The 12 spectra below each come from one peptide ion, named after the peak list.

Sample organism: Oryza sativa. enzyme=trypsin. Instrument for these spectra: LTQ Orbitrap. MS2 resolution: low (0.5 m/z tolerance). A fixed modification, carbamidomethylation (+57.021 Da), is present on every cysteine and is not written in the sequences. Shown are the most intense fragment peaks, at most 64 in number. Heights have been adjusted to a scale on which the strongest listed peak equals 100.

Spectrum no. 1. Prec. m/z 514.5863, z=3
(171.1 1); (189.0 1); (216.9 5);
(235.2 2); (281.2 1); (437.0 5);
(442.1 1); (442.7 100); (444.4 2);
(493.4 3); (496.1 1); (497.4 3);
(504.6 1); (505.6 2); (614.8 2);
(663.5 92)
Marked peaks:
b2: 216.9
y11 3+: 442.7
y8 2+: 493.4
y10 2+: 614.8
y11 2+: 663.5
Shortlist:
#1 TDPNELTPDEVRR - 90%
Mods: none | Formula: C63H104N20O25 | Matched intensity: 91% | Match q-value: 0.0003 | Order not shown by the fragments: T1-D2, N4-E5, L6-R13

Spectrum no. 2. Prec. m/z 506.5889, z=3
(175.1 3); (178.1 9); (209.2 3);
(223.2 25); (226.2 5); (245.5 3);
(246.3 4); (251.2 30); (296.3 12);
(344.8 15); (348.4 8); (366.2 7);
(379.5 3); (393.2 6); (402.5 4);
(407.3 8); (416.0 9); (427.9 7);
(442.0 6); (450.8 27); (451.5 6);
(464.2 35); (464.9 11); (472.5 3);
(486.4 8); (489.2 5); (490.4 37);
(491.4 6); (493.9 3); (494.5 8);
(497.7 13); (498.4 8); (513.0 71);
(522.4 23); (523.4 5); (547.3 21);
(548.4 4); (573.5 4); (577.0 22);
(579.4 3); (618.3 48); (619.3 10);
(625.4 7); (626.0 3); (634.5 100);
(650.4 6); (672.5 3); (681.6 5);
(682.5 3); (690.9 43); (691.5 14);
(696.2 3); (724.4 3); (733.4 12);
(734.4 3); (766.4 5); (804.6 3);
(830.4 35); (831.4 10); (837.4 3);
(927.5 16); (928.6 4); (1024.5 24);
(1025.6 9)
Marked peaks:
y1: 175.1
a2: 223.2
b2: 251.2
b5 2+: 296.3
b6 2+: 344.8
b3: 366.2
y8 2+: 416.0
b8 2+: 450.8
y9 2+: 464.2
b9 2+: 486.4
y4: 490.4
y4 M+1: 491.4
y10 2+: 513.0
y5: 547.3
y5 M+1: 548.4
b5-H2O: 573.5
y11 2+: 577.0
y6: 618.3
y6 M+1: 619.3
y12 2+: 634.5
b13 2+: 672.5
y13 2+: 690.9
y7: 733.4
y7 M+1: 734.4
y8: 830.4
y8 M+1: 831.4
y9: 927.5
y9 M+1: 928.6
y10: 1024.5
y10 M+1: 1025.6
Shortlist:
#1 HIDKPPPDAGPSMR - 99%
Mods: none | Formula: C65H104N20O20S | Matched intensity: 76% | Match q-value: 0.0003 | Order not shown by the fragments: P11-M13

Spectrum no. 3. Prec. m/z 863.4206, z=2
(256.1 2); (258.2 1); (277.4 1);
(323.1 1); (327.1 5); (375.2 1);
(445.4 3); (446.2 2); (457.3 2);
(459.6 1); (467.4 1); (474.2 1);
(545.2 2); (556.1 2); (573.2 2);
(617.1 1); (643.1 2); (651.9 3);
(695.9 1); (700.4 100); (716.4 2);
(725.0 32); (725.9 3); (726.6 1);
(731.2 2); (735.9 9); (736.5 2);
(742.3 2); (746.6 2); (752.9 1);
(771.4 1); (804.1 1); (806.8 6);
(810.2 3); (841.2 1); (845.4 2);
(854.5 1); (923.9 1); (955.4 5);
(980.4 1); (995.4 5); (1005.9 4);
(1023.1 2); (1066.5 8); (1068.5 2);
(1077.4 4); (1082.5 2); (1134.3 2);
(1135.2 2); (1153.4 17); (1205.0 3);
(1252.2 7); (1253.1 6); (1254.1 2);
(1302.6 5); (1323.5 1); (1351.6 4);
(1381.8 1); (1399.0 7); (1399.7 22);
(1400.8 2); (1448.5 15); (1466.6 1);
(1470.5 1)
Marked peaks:
b5-NH3: 556.1
y13 2+: 725.0
b7: 731.2
y9: 1066.5
b10-NH3: 1134.3
b10-NH3 M+1: 1135.2
y10: 1153.4
y13: 1448.5
Shortlist:
#1 NYPVVSAEYQEAVEK - 99%
Mods: none | Formula: C77H116N18O27 | Matched intensity: 24% | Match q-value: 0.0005 | Order not shown by the fragments: N1-Y2, P3-V5, E8-K15

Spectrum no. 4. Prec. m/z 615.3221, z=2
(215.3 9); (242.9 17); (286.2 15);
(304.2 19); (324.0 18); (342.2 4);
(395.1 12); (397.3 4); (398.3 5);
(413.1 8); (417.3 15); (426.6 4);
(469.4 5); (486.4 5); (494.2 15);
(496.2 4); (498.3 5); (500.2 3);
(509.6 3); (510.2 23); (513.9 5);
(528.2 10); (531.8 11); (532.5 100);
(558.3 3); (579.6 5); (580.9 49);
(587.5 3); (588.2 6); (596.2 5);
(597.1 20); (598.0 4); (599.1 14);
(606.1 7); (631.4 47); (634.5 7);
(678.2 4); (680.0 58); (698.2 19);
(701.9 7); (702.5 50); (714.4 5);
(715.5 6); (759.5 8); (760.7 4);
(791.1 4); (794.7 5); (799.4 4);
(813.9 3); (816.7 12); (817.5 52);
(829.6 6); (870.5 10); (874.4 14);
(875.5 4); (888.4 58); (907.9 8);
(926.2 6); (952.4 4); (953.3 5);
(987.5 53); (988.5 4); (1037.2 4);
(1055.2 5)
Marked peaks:
a2: 215.3
b2: 242.9
y2-H2O: 286.2
y2: 304.2
b3-H2O: 324.0
b3: 342.2
b4-H2O: 395.1
b4: 413.1
y3: 417.3
y9 2+: 494.2
a5: 500.2
b5-H2O: 510.2
b5: 528.2
y4: 532.5
b6: 599.1
y5: 631.4
b7: 698.2
y6: 702.5
y7-H2O: 799.4
y7: 817.5
y8-H2O: 870.5
y8: 888.4
y9: 987.5
y9 M+1: 988.5
Shortlist:
#1 EIVADAVDIER - 99%
Mods: none | Formula: C52H88N14O20 | Matched intensity: 64% | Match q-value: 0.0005 | Order not shown by the fragments: E1-I2, E10-R11

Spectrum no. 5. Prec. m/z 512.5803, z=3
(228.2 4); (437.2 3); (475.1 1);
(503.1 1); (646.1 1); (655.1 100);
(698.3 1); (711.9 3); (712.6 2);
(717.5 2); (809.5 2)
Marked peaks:
b2: 228.2
y10 3+: 437.2
y10 2+: 655.1
y5: 698.3
y11 2+: 711.9
y6-H2O: 809.5
Shortlist:
#1 INPDRIECYAER - 90%
Mods: only the fixed ones | Formula: C64H102N20O22S | Matched intensity: 94% | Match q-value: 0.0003 | Order not shown by the fragments: P3-E7, C8-R12

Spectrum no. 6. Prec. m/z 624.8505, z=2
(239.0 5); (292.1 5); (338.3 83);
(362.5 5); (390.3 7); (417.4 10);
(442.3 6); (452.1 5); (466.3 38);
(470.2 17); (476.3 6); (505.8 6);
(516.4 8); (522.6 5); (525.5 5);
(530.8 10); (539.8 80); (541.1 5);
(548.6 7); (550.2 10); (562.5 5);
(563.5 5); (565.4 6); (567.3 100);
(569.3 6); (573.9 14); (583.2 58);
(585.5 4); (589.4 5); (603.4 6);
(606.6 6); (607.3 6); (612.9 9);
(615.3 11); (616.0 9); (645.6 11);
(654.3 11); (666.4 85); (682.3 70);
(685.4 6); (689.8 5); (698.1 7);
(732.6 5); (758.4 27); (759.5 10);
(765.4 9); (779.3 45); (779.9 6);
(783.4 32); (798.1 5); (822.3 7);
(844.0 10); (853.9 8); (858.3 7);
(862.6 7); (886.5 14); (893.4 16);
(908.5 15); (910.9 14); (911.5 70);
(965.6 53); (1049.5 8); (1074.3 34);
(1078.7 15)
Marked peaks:
y2: 338.3
y6 2+: 390.3
a5: 442.3
b5-H2O: 452.1
y3: 466.3
b5: 470.2
y9-H2O 2+: 530.8
y9 2+: 539.8
y4-NH3: 550.2
b6-H2O: 565.4
y4: 567.3
b6: 583.2
y10 2+: 589.4
prec-H2O 2+: 616.0
a7: 654.3
y5: 666.4
b7: 682.3
b8-H2O: 765.4
y6: 779.3
b8: 783.4
b9-H2O: 893.4
y7: 908.5
b9: 911.5
y8: 965.6
y9: 1078.7
Shortlist:
#1 AVIGEIVTQYR - 99%
Mods: none | Formula: C56H93N15O17 | Matched intensity: 72% | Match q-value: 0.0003 | Order not shown by the fragments: Y10-R11

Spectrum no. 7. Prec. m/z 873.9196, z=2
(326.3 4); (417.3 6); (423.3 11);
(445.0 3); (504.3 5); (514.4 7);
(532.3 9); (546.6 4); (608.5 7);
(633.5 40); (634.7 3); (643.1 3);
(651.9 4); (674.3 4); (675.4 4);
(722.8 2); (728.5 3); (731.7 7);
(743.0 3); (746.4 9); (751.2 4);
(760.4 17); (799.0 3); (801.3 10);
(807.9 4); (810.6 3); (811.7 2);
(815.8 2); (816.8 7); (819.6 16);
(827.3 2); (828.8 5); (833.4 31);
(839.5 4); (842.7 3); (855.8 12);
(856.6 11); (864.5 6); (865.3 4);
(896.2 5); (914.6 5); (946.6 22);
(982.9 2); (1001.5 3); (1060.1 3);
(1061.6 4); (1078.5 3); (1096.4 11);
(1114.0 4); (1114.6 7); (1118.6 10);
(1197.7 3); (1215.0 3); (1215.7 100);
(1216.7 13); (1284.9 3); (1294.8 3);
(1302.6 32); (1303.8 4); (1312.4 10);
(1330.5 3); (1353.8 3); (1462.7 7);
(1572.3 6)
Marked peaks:
a6: 504.3
b6: 532.3
y11 2+: 608.5
y5: 633.5
y5 M+1: 634.7
y12 2+: 651.9
y6-H2O: 728.5
y6: 746.4
y14 2+: 760.4
b9: 801.3
y7: 833.4
b10: 914.6
y8: 946.6
b11: 1001.5
y9: 1061.6
b12-H2O: 1096.4
b12: 1114.6
y10: 1118.6
y11-H2O: 1197.7
y11: 1215.7
y11 M+1: 1216.7
y12: 1302.6
y12 M+1: 1303.8
y13: 1462.7
Shortlist:
#1 GGIGCSPGDLSISELER - 99%
Mods: only the fixed ones | Formula: C71H119N21O28S | Matched intensity: 65% | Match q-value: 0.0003 | Order not shown by the fragments: G1-I3, S13-R17

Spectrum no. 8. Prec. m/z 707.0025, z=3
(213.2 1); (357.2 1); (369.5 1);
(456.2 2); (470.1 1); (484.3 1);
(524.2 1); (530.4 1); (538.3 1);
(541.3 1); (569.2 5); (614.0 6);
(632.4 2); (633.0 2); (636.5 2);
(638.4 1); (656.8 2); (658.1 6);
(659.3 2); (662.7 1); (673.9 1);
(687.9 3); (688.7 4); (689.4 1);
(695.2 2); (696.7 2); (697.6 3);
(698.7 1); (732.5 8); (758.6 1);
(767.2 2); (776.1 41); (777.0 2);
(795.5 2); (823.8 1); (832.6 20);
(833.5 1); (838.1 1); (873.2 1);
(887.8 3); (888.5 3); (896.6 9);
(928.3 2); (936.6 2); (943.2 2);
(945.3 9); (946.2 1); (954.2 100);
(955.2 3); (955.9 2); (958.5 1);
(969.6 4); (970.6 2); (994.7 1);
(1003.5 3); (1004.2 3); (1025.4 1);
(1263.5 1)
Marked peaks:
b5: 569.2
y11 2+: 632.4
y12-H2O 2+: 687.9
y12 2+: 696.7
y13 2+: 732.5
y14 2+: 776.1
y15 2+: 832.6
y16 2+: 896.6
y17-H2O 2+ or y17-NH3 2+: 945.3
y17 2+: 954.2
y18 2+: 1003.5
Shortlist:
#1 IVDQLSAESTSDDVEFHAR - 99%
Mods: none | Formula: C89H139N25O35 | Matched intensity: 69% | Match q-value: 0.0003 | Order not shown by the fragments: S9-R19

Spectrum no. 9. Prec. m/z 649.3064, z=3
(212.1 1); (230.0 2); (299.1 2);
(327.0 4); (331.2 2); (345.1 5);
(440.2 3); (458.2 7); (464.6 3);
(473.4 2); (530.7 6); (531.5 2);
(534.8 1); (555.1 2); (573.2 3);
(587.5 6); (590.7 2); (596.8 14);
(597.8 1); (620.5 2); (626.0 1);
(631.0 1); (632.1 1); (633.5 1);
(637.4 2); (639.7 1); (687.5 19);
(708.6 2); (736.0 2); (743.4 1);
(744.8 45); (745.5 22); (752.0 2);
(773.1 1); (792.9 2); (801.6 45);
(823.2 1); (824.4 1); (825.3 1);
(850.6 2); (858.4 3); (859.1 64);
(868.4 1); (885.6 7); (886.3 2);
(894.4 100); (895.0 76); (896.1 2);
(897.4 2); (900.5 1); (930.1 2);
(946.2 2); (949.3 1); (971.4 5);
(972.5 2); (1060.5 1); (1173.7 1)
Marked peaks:
b3: 230.0
b4-H2O: 327.0
b4: 345.1
b5-H2O: 440.2
b5: 458.2
y8 2+: 473.4
y9 2+: 530.7
b6: 573.2
y10 2+: 587.5
y16 3+: 596.8
y17 3+: 620.5
y12 2+: 687.5
y13 2+: 744.8
y14 2+: 801.6
y15 2+: 859.1
y16-H2O 2+: 885.6
y16 2+: 894.4
y17 2+: 930.1
Shortlist:
#1 SAADLDAELDQYHAEAVK - 99%
Mods: none | Formula: C83H128N22O32 | Matched intensity: 67% | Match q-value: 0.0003 | Order not shown by the fragments: A7-E8, Q11-K18

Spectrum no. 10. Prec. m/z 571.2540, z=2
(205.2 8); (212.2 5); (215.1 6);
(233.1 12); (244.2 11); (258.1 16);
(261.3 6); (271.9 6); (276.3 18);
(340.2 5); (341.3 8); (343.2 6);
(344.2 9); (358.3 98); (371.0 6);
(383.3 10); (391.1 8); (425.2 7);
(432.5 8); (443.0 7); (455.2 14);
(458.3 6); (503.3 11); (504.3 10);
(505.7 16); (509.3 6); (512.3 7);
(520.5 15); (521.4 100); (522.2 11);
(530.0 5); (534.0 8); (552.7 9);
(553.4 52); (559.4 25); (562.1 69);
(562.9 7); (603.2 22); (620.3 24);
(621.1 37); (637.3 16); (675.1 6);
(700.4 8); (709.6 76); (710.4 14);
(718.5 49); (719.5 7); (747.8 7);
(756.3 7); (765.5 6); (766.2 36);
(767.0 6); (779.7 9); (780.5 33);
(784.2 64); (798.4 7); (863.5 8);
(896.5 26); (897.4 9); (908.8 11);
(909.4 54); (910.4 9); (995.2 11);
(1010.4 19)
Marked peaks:
a2: 205.2
b2-H2O: 215.1
b2: 233.1
y2-NH3: 244.2
y3-H2O: 340.2
y3-NH3: 341.3
b3-H2O: 344.2
y3: 358.3
y7 2+: 455.2
y8 2+: 505.7
y4: 521.4
prec-H2O 2+: 562.1
b5-H2O or y5-NH3: 603.2
y5: 620.3
b5: 621.1
a6: 756.3
y6: 780.5
b6: 784.2
y7: 909.4
y7 M+1: 910.4
y8: 1010.4
Shortlist:
#1 MTECVYPNK - 99%
Mods: only the fixed ones | Formula: C48H76N12O16S2 | Matched intensity: 52% | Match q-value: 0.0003 | Order not shown by the fragments: P7-K9

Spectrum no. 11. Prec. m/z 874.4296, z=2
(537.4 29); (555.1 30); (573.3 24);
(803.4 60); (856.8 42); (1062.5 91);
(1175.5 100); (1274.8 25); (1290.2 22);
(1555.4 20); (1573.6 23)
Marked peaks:
b6-H2O: 555.1
b6 or y5: 573.3
y7: 803.4
y9: 1062.5
y10: 1175.5
y11: 1274.8
b15: 1573.6
Shortlist:
#1 DSIGTVLCVDDDGILR - 90%
Mods: only the fixed ones | Formula: C72H122N20O28S | Matched intensity: 76% | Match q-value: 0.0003 | Order not shown by the fragments: D1-T5, C8-V9, D10-L15

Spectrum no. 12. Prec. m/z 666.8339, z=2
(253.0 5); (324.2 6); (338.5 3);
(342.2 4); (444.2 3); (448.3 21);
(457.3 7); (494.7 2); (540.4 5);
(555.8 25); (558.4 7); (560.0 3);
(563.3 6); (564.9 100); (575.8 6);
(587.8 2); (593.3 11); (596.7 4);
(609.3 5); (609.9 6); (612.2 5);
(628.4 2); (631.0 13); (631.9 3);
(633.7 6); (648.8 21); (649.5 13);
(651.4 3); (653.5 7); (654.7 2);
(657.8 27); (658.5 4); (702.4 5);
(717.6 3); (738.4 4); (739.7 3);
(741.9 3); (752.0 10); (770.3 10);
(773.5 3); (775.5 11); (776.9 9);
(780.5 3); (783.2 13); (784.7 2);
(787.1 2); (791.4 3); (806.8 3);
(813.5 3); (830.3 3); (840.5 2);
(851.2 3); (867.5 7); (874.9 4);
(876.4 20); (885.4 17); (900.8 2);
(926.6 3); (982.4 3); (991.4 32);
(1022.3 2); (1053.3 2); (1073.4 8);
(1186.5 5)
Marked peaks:
b3-H2O: 324.2
b3: 342.2
y4: 448.3
b4: 457.3
y10-H2O 2+: 555.8
b5: 558.4
y5: 563.3
y10 2+: 564.9
y11 2+: 593.3
b6-H2O: 653.5
prec-H2O 2+: 657.8
b7: 770.3
y7: 775.5
b8-H2O: 867.5
y8: 876.4
b8: 885.4
y9: 991.4
b10: 1073.4
b11: 1186.5
Shortlist:
#1 FGHDTLVDGMLK - 99%
Mods: none | Formula: C59H93N15O18S | Matched intensity: 61% | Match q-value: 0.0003 | Order not shown by the fragments: L6-V7, G9-M10